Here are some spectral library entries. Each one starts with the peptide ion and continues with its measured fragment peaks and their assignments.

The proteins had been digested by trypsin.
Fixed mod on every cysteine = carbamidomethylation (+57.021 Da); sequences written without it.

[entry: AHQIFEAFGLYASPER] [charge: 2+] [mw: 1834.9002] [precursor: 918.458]
Peak m/z & Int. & label \\
1627.806 & 238 & y14 \\
1610.786 & 84 & y14-NH3 \\
1508.668 & 56 &  \\
1499.748 & 374 & y13 \\
1386.665 & 545 & y12 \\
1322.593 & 402 &  \\
1305.554 & 39 &  \\
1239.596 & 258 & y11 \\
1110.555 & 260 & y10 \\
1081.512 & 51 &  \\
1039.517 & 207 & y9 \\
982.453 & 62 &  \\
968.435 & 37 &  \\
944.480 & 48 &  \\
910.445 & 46 & precursor-NH3(2+) isotope \\
909.940 & 37 & precursor-NH3(2+) \\
900.933 & 47 &  \\
892.449 & 244 & y8 \\
882.935 & 56 & y15(2+) \\
870.372 & 38 &  \\
835.430 & 50 & y7 \\
819.393 & 44 &  \\
797.395 & 74 & b7 \\
754.839 & 53 &  \\
726.355 & 90 & b6 \\
722.343 & 112 & y6 \\
691.295 & 69 &  \\
661.800 & 148 &  \\
597.313 & 62 & b5 \\
576.272 & 76 &  \\
559.282 & 74 & y5 \\
488.245 & 76 & y4 \\
461.245 & 124 &  \\
450.244 & 218 & b4 \\
422.250 & 55 & a4 \\
407.202 & 60 &  \\
401.212 & 107 & y3 \\
384.186 & 51 & y3-NH3 \\
379.109 & 56 &  \\
337.161 & 882 & b3 \\
320.135 & 53 & b3-NH3 \\
319.150 & 64 & b3-H2O \\
315.165 & 106 &  \\
297.155 & 64 &  \\
294.119 & 41 &  \\
266.124 & 71 & internal HQ \\
242.149 & 50 & internal QI \\
228.134 & 55 &  \\
214.634 & 60 &  \\
214.154 & 62 & internal QI-CO \\
209.103 & 1000 & b2 \\
202.081 & 107 &  \\
197.128 & 37 &  \\
192.076 & 178 &  \\
181.108 & 141 & a2 \\
175.119 & 146 & y1 \\
174.087 & 68 &  \\
166.061 & 79 &  \\
159.091 & 51 &  \\
147.112 & 51 &  \\
136.075 & 119 & imm. Y \\
129.102 & 77 &  \\
120.081 & 70 & imm. F \\
110.071 & 90 & imm. H \\
Confidence: confident

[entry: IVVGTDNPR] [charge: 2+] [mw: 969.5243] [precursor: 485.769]
Peak m/z & Int. & label \\
857.445 & 97 & y8 \\
806.404 & 36 &  \\
805.405 & 13 &  \\
758.377 & 1000 & y7 \\
741.354 & 33 & y7-NH3 \\
740.369 & 41 & y7-H2O \\
707.337 & 167 &  \\
706.336 & 84 &  \\
696.372 & 19 &  \\
659.309 & 500 & y6 \\
641.299 & 46 & y6-H2O \\
602.289 & 68 & y5 \\
592.312 & 46 &  \\
591.308 & 35 &  \\
583.289 & 71 &  \\
582.286 & 45 &  \\
501.241 & 44 & y4 \\
386.214 & 174 & y3 \\
379.691 & 16 & y7(2+) \\
370.687 & 54 & y7-H2O(2+) \\
369.187 & 29 & y3-NH3 \\
341.182 & 16 &  \\
321.153 & 29 & y6-H2O(2+) \\
274.103 & 16 & internal GTD \\
272.171 & 82 & y2 \\
256.092 & 20 & internal GTD-H2O \\
255.145 & 85 & y2-NH3 \\
235.144 & 122 &  \\
214.844 & 36 &  \\
214.831 & 22 &  \\
213.159 & 352 & b2 \\
212.139 & 17 &  \\
204.134 & 23 &  \\
199.144 & 17 & internal VV \\
187.144 & 16 &  \\
185.165 & 645 & a2 \\
175.119 & 78 & y1 \\
173.128 & 21 &  \\
171.149 & 41 & internal VV-CO \\
157.097 & 21 & internal VG \\
147.112 & 16 &  \\
136.075 & 208 &  \\
129.102 & 37 & internal VG-CO \\
Confidence: confident

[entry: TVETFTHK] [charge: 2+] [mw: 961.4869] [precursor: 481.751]
Peak m/z & Int. & label \\
861.446 & 24 & y7 \\
762.376 & 362 & y6 \\
744.365 & 160 & y6-H2O \\
726.354 & 39 &  \\
634.281 & 32 &  \\
633.335 & 121 & y5 \\
616.271 & 51 &  \\
615.323 & 20 & y5-H2O \\
598.262 & 39 &  \\
588.274 & 35 &  \\
570.266 & 33 &  \\
532.287 & 46 & y4 \\
487.229 & 15 & internal TFTH \\
461.204 & 13 &  \\
385.219 & 80 & y3 \\
372.687 & 39 & y6-H2O(2+) \\
367.208 & 19 & y3-H2O \\
330.165 & 16 & b3 \\
284.171 & 135 & y2 \\
266.161 & 69 & y2-H2O \\
239.113 & 38 & internal TH \\
229.118 & 15 & internal VE \\
216.241 & 14 &  \\
216.225 & 17 &  \\
213.086 & 12 &  \\
204.134 & 17 &  \\
201.123 & 201 & b2 \\
183.113 & 19 & b2-H2O \\
175.119 & 15 &  \\
173.128 & 1000 & a2 \\
156.076 & 24 &  \\
155.118 & 25 &  \\
147.113 & 44 & y1 \\
130.086 & 20 & y1-NH3 \\
129.102 & 74 & y1-H2O \\
128.107 & 37 &  \\
120.081 & 21 & imm. F \\
110.071 & 77 & imm. H \\
105.066 & 14 &  \\
101.071 & 58 &  \\
Confidence: confident

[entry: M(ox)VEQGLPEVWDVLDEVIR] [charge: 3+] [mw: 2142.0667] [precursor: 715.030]
Peak m/z & Int. & label \\
1266.716 & 129 &  \\
1152.632 & 108 &  \\
1144.596 & 465 & y9 \\
1054.533 & 145 &  \\
1052.597 & 492 &  \\
1051.591 & 454 &  \\
999.477 & 119 & b9 \\
989.443 & 160 &  \\
979.530 & 137 &  \\
958.519 & 844 & y8 \\
951.333 & 112 &  \\
883.386 & 119 & b8-NH3 \\
879.466 & 109 &  \\
872.414 & 109 &  \\
843.489 & 428 & y7 \\
838.966 & 108 &  \\
827.345 & 134 &  \\
813.346 & 139 &  \\
802.952 & 107 &  \\
781.527 & 387 &  \\
762.347 & 118 &  \\
744.421 & 468 & y6 \\
743.322 & 108 &  \\
729.376 & 128 &  \\
710.965 & 169 &  \\
710.388 & 107 &  \\
674.317 & 613 & b6 \\
661.364 & 427 &  \\
646.323 & 134 & a6 \\
631.340 & 627 & y5 \\
627.275 & 326 & internal PEVWD \\
571.390 & 172 &  \\
561.231 & 159 & b5 \\
526.299 & 171 &  \\
516.312 & 293 & y4 \\
332.126 & 129 &  \\
326.170 & 136 & internal PEV \\
318.147 & 386 &  \\
254.149 & 135 &  \\
249.123 & 142 &  \\
243.133 & 306 &  \\
227.174 & 126 &  \\
227.102 & 564 &  \\
215.139 & 328 &  \\
211.144 & 163 &  \\
205.063 & 373 &  \\
201.123 & 149 &  \\
199.180 & 145 &  \\
197.128 & 159 &  \\
187.107 & 123 &  \\
185.165 & 119 &  \\
175.118 & 491 & y1 \\
169.133 & 177 &  \\
159.112 & 293 &  \\
159.091 & 613 & imm. W \\
147.112 & 320 &  \\
143.118 & 148 &  \\
141.065 & 110 &  \\
136.076 & 529 &  \\
130.065 & 313 &  \\
129.102 & 325 &  \\
120.081 & 1000 &  \\
104.053 & 125 & imm. M \\
102.055 & 162 & imm. E \\
Confidence: confident

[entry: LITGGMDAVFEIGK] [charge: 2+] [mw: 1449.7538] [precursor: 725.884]
Peak m/z & Int. & label \\
1309.578 & 79 &  \\
1224.591 & 533 & y12 \\
1123.542 & 219 & y11 \\
1080.470 & 123 &  \\
1079.469 & 122 &  \\
1078.465 & 78 &  \\
1073.596 & 95 &  \\
1066.522 & 122 & y10 \\
1024.519 & 77 &  \\
1023.521 & 66 &  \\
1002.557 & 170 &  \\
964.440 & 78 &  \\
937.478 & 62 &  \\
908.377 & 83 &  \\
878.459 & 202 & y8 \\
865.446 & 173 &  \\
864.446 & 91 &  \\
851.358 & 280 &  \\
850.355 & 184 &  \\
820.395 & 66 &  \\
763.433 & 137 & y7 \\
736.333 & 70 &  \\
718.380 & 198 &  \\
717.378 & 175 &  \\
692.397 & 105 & y6 \\
632.269 & 71 &  \\
620.281 & 64 &  \\
604.293 & 384 &  \\
593.328 & 280 & y5 \\
588.257 & 94 &  \\
515.191 & 67 &  \\
491.209 & 498 &  \\
446.261 & 123 & y4 \\
434.187 & 79 &  \\
428.249 & 64 & y4-H2O \\
401.165 & 64 &  \\
360.191 & 63 &  \\
319.161 & 194 &  \\
317.218 & 148 & y3 \\
286.139 & 85 & internal DAV \\
263.102 & 74 &  \\
261.159 & 77 &  \\
256.092 & 98 &  \\
247.107 & 64 &  \\
233.165 & 160 &  \\
229.118 & 123 &  \\
227.175 & 349 & b2 \\
216.098 & 131 & internal TGG \\
215.139 & 126 & internal IT \\
204.134 & 490 & y2 \\
201.123 & 107 &  \\
199.180 & 1000 & a2 \\
187.144 & 74 & internal IT-CO \\
186.123 & 74 & y2-H2O \\
175.119 & 132 &  \\
171.112 & 68 & internal AV \\
159.076 & 146 & internal TG \\
147.113 & 153 & y1 \\
143.118 & 73 & internal AV-CO \\
136.075 & 241 &  \\
130.086 & 92 & y1-NH3 \\
129.102 & 410 & y1-H2O \\
120.081 & 817 & imm. F \\
110.071 & 68 &  \\
Confidence: confident

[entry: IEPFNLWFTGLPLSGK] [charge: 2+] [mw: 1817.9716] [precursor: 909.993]
Peak m/z & Int. & label \\
1576.849 & 78 & y14 \\
1332.723 & 113 & y12 \\
1223.854 & 76 &  \\
1146.501 & 88 &  \\
1105.598 & 539 & y10 \\
919.527 & 506 & y9 \\
825.443 & 77 &  \\
788.929 & 83 & y14(2+) \\
780.419 & 84 & y14-NH3(2+) \\
772.452 & 278 & y8 \\
706.878 & 81 &  \\
671.408 & 132 & y7 \\
658.331 & 83 & internal PFNLW \\
630.343 & 118 &  \\
543.312 & 96 &  \\
501.302 & 1000 & y5 \\
483.293 & 89 & y5-H2O \\
472.254 & 348 & internal PFNL \\
444.261 & 91 &  \\
407.068 & 76 &  \\
359.171 & 456 & internal PFN \\
355.196 & 87 & internal PLSG \\
291.164 & 111 & y3 \\
247.111 & 68 &  \\
245.128 & 246 & internal PF \\
243.133 & 140 & b2 \\
228.134 & 68 & internal NL \\
219.115 & 244 &  \\
217.133 & 225 & internal PF-CO \\
215.139 & 235 & a2 \\
204.134 & 84 & y2 \\
201.123 & 414 & internal LS \\
175.118 & 76 &  \\
159.091 & 215 & imm. W \\
155.118 & 92 &  \\
147.112 & 234 & y1 \\
136.075 & 133 &  \\
129.102 & 198 & y1-H2O \\
120.081 & 479 & imm. F \\
110.071 & 93 &  \\
103.055 & 69 &  \\
102.055 & 76 & imm. E \\
101.071 & 81 &  \\
Confidence: confident